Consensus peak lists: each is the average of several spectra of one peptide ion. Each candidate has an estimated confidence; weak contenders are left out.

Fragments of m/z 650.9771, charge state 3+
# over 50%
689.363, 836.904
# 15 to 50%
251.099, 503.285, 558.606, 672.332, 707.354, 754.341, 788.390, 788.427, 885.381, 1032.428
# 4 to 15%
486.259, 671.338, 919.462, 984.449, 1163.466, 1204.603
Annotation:
251.10 a2
486.26 y4-NH3
503.29 y4
671.34 y11 2+
672.33 y5-NH3
689.36 y5
788.39 y13 2+
788.43 y6
836.90 y14 2+
919.46 y7
1032.43 b9
1163.47 b10
1204.60 y10
ID: DYPYAHDGLMVWNTIR (prob. 99%)
Mods: none | Formula: C89H127N23O25S | Calculated mass: 1949.9094 Da | Share of listed intensity explained: 81% | Residues whose order the peaks leave open: D1-Y2, Y4-A5, D7-L9, N13-R16

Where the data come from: The analysed material came from Zea mays. Ions fragmented via CID.